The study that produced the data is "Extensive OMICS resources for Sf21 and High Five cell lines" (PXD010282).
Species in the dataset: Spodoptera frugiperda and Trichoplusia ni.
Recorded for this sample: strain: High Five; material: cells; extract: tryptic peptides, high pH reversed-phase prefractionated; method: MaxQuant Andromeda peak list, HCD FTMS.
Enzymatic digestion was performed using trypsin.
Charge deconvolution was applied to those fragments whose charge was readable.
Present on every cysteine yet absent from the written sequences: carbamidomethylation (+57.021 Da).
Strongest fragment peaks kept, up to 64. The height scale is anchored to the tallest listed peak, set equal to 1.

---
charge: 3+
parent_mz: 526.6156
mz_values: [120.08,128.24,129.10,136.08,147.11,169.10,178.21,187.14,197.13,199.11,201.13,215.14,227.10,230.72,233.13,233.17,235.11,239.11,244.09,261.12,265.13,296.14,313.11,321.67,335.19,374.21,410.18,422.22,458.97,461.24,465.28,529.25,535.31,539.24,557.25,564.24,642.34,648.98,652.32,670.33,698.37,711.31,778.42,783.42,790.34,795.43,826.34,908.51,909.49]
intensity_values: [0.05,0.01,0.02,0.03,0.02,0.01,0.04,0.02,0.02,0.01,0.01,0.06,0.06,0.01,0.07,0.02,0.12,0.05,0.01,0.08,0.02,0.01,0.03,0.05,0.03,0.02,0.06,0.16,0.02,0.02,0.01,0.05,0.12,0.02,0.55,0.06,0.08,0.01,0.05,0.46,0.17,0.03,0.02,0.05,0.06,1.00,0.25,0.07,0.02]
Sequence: THGNFILPYISSTK (prob. 99%)
Formula: C73H112N18O21; Mass error: +0.0 ppm; Matched intensity: 76%; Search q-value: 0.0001; From protein: Probable cytosolic Fe-S cluster assembly factor GL21135 (LOC113504537, A0A7E5WPN1); Protein's organism: Trichoplusia ni; Neutral mass: 1576.825 Da
What each peak is: 795.43 = y7 | 557.25 = b5 | 670.33 = b6 | 698.37 = y6 | 422.22 = y4 | 535.31 = y5 | 261.12 = internal-PY | 642.34 = a6 | 233.13 = internal-PY-CO | 908.51 = y8 | 410.18 = b4 | 529.25 = a5 | 783.42 = b7 | 239.11 = b2 | 652.32 = b6-H2O | 120.08 = imm F | 335.19 = y3 | 136.08 = imm Y | 374.21 = internal-LPY | 147.11 = y1 | 539.24 = b5-H2O | 129.10 = y1-H2O | 201.13 = internal-IS | 296.14 = b3